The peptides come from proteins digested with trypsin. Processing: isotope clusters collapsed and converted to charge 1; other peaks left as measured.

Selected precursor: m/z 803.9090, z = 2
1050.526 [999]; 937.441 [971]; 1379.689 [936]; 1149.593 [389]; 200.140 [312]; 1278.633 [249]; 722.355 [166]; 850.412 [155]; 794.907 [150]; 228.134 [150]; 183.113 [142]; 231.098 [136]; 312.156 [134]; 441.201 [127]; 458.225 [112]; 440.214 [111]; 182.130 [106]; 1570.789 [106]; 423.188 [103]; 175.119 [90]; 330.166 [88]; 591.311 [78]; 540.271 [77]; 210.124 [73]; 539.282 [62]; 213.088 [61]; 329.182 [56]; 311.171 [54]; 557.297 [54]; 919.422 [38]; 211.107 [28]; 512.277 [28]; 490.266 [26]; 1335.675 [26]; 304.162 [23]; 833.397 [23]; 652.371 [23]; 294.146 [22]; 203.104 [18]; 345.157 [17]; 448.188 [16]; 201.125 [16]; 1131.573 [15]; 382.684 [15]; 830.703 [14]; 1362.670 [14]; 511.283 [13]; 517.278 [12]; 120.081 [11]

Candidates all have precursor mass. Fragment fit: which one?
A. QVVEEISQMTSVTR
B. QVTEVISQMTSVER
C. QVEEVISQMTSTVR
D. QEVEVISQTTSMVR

(B)
Ion matches (b and y): 3 for A, 15 for B, 3 for C and 1 for D.

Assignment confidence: firm
Matched peaks: y1 (175.119), int. VT-H2O (183.113), a2 (200.140), int. VT (201.125), int. TE-CO (203.104), b2-H2O (210.124), b2-NH3 (211.107), int. TE-H2O (213.088), b2 (228.134), int. TE (231.098), y2 (304.162), b3-H2O (311.171), b3-NH3 (312.156), b3 (329.182), int. VTE (330.166), b4-H2O (440.214), b4-NH3 (441.201), int. SQMT (448.188), b4 (458.225), y4 (490.266), b5-H2O (539.282), b5-NH3 (540.271), b5 (557.297), y5 (591.311), b6-H2O (652.371), y6 (722.355), p-H2O^2 (794.907), y7 (850.412), y8 (937.441), y9 (1050.526), y10 (1149.593), y11 (1278.633), y12-NH3 (1362.670), y12 (1379.689)